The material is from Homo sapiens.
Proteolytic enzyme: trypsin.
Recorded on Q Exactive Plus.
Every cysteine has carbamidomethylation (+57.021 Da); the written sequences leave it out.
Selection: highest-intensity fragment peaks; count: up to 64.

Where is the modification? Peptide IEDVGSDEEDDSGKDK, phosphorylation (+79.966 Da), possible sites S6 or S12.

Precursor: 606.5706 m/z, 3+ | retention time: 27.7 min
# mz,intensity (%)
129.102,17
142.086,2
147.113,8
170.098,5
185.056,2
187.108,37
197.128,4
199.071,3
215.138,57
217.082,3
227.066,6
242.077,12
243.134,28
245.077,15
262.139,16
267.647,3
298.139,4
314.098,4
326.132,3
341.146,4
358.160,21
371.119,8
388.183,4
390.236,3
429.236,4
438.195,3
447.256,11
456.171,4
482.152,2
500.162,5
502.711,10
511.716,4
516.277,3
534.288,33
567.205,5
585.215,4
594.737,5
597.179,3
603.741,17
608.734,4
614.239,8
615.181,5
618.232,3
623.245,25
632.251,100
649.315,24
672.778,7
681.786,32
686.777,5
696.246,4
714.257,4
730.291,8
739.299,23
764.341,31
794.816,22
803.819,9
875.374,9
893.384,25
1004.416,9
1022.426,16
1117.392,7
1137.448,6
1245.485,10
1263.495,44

The evidence from y5 at 534.288, y7 at 764.341 and y8 at 893.384 fits S6 and not S12. The modification lies on S6, hence IEDVGS[Phospho]DEEDDSGKDK.

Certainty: 0.99
Explained peaks: y1-H2O (129.102), y1 (147.113), y3-NH3++ (187.108), a2 (215.138), int(ED-CO) (217.082), int(ED-H2O) (227.066), b2 (243.134), int(ED) (245.077), y2 (262.139), y5++ (267.647), b3 (358.160), int(DSGK) (388.183), y3 (390.236), y8-H2O++ (438.195), y4 (447.256), y9-H2O++ (502.711), y9++ (511.716), y5-H2O (516.277), y5 (534.288), y11-H3PO4++ (603.741), y12-H3PO4++ (632.251), y6 (649.315), y13-H3PO4++ (681.786), y14-H3PO4++ (739.299), y7 (764.341), y15-H3PO4++ (803.819), y8-H2O (875.374), y8 (893.384), y9-H2O (1004.416), y9 (1022.426), y10 (1137.448), y12-H3PO4 (1263.495)